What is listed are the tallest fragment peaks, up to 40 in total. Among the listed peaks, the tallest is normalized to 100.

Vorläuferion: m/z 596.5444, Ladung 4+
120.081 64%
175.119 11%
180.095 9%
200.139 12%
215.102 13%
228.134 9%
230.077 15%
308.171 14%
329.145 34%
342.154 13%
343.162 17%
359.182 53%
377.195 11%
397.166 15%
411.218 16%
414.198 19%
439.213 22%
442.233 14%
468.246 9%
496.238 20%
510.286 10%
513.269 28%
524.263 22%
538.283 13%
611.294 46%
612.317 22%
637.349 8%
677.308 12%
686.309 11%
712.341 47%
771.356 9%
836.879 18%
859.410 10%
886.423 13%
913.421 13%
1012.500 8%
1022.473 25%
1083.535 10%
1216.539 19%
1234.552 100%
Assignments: 175.119 [y1] | 377.195 [y2] | 524.263 [y3] | 611.294 [y4] | 712.341 [y5] | 859.410 [y6] | 1022.473 [y7] | 1234.552 [y9] | 686.309 [y10²⁺] | 771.356 [y12²⁺] | 836.879 [y13²⁺] | 886.423 [y14²⁺] | 215.102 [b2] | 329.145 [b3] | 442.233 [b4] | 513.269 [b5] | 359.182 [y2-H2O] | 1216.539 [y9-H2O] | 677.308 [y10-H2O²⁺] | 496.238 [b5-NH3] | 200.139 [internal-NL-CO] | 228.134 [internal-NL] | 230.077 [internal-DN] | 308.171 [internal-GLH] | 343.162 [internal-DNL] | 414.198 [internal-DNLA] | 439.213 [internal-MGLH] | 120.081 [F immonium]
Hits:
#1 VDNLAVVMGLHPDYFTSFW[+15.9949]R, 0.90
Modifications: oxidation on W19
Formula: C111H159N27O30S
Matched intensity: 82%
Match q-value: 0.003
Measured neutral mass: 2382.148 Da
Order not shown by the fragments: V1-D2, G9-L10, P12-D13

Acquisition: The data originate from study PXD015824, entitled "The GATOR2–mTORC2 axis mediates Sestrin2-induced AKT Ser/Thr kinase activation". The biological material was derived from Homo sapiens. Recorded for this sample: strain: HepG2; material: cell lysate; extract: anti-Flag pull-down; time: 24 h after adenovirus. Protease for the digest: trypsin. Acquisition: HCD on Orbitrap Fusion.